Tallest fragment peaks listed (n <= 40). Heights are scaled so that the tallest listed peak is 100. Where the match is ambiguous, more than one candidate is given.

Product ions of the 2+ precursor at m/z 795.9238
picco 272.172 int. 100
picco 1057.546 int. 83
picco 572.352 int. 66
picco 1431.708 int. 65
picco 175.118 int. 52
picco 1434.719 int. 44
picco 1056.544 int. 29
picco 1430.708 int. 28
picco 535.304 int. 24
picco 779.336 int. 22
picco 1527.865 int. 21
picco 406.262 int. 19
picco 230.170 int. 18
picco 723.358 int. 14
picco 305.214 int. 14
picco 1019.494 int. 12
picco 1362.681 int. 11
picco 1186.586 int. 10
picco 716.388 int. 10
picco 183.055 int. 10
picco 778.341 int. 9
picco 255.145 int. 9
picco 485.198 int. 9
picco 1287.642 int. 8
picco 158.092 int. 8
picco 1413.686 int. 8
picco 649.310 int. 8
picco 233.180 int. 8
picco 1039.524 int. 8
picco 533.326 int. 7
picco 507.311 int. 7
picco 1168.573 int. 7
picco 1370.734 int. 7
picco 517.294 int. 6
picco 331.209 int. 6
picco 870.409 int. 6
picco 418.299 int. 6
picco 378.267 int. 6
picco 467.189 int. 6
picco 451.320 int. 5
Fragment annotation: {"158.092": "y1-NH3", "175.118": "y1", "305.214": "whole tag", "331.209": "y3", "378.267": "a1", "406.262": "b1", "485.198": "int PGAGSD", "507.311": "a2", "517.294": "b2-H2O", "535.304": "b2", "572.352": "y5", "1019.494": "b8", "1039.524": "y11-NH3", "1056.544": "y11"}
Candidate peptides:
1. (tmtpro)-TEPGAGSDLQGVR (0.80)

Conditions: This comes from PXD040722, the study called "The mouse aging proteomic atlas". This sample is of Mus musculus origin. Sample conditions: strain: C57BL/6J; genotype: wild type; mixed in run: ages 6, 15, 24 and 30 months. The protein sample was treated with trypsin for digestion. Which instrument? Orbitrap Fusion Lumos.